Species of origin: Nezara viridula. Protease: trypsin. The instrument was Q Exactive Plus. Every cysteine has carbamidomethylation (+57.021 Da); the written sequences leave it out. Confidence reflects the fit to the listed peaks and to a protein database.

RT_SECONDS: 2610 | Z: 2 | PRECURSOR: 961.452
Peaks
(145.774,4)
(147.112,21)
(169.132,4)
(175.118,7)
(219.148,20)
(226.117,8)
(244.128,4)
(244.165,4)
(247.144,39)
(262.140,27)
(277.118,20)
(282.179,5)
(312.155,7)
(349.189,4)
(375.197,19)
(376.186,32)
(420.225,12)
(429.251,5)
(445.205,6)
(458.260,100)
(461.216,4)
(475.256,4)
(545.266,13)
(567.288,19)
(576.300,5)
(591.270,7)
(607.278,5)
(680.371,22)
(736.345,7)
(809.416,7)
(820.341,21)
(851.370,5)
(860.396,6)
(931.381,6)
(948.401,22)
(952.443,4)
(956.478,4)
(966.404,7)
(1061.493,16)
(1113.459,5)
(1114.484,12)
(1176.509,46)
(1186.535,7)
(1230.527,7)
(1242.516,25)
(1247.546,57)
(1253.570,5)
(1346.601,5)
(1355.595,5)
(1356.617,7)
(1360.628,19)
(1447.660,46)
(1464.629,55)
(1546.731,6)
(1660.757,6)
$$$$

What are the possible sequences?
KGYAFIEFDDYDPVDK
Probability correct: 90%
Competing matches: VFEVSLADLQNDTDAER (5%)

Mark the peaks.
y1+ = 147.112, y2-H2O+ = 244.128, y2+ = 262.140, int(EF) = 277.118, int(DPV) = 312.155, b3+ = 349.189, b4+ = 420.225, y4+ = 458.260, b5+ = 567.288, b6+ = 680.371, y6+ = 736.345, b7+ = 809.416, y7+ = 851.370, y8-H2O+ = 948.401, prec-H2O++ = 952.443, b8+ = 956.478, y8+ = 966.404, y9+ = 1113.459, b10+ = 1186.535, y10+ = 1242.516, y11+ = 1355.595, b12+ = 1464.629, b14+ = 1660.757